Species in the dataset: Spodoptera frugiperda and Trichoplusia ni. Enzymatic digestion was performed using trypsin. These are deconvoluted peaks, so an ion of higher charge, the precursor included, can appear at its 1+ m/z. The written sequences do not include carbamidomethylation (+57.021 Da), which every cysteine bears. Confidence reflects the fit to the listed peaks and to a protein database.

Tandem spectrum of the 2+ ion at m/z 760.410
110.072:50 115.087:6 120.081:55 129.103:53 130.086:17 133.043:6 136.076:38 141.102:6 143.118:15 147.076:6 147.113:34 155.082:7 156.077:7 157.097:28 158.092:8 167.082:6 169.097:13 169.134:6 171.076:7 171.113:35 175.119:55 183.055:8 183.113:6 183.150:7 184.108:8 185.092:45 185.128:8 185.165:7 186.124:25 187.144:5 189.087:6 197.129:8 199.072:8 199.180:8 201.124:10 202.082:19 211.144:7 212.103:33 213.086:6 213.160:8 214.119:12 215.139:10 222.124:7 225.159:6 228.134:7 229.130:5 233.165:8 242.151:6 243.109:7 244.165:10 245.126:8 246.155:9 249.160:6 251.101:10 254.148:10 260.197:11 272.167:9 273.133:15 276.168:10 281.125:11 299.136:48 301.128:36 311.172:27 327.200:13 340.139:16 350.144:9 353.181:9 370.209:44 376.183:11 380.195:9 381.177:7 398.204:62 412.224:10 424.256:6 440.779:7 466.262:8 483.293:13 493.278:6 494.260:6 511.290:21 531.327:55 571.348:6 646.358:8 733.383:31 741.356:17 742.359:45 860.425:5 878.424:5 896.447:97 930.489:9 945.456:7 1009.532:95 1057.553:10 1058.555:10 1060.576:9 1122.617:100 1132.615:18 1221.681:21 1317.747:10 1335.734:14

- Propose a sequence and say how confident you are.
  SPNVLIYSDSVVAR [confident, 99%]

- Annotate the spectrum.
  1122.617 -> y(10) | 896.447 -> y(8) | 1009.532 -> y(9) | 398.204 -> b(4) | 531.327 -> y(5) | 175.119 -> y(1) | 299.136 -> b(3) | 185.092 -> b(2) | 370.209 -> a(4) | 136.076 -> Y immonium | 171.113 -> int(VA) | 212.103 -> int(PN) | 733.383 -> y(7) | 157.097 -> a(2) | 311.172 -> int(PNV) | 186.124 -> int(NV-CO) | 1221.681 -> y(11) | 511.290 -> b(5) | 143.118 -> int(VA-CO) | 1335.734 -> y(12) | 483.293 -> a(5) | 214.119 -> int(NV) | 281.125 -> b(3)-H2O | 251.101 -> int(YS) | 380.195 -> b(4)-H2O | 246.155 -> y(2) | 213.160 -> int(VL) | 158.092 -> y(1)-NH3 | 184.108 -> int(PN-CO) | 646.358 -> y(6) | 185.165 -> int(VL-CO) | 381.177 -> b(4)-NH3 | 167.082 -> b(2)-H2O | 424.256 -> int(PNVL) | 494.260 -> b(5)-NH3 | 493.278 -> b(5)-H2O | 229.130 -> y(2)-NH3

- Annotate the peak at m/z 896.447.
  m/z 896.447 represents y(8), namely the last 8 residues (YSDSVVAR), charge 1+.

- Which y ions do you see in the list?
  y1, y2, y5, y6, y7, y8, y9, y10, y11 and y12.

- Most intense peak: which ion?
  The m/z 1122.617 peak is y(10), meaning the last 10 residues (LIYSDSVVAR), charge 1+.

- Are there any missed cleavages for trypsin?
  None were missed.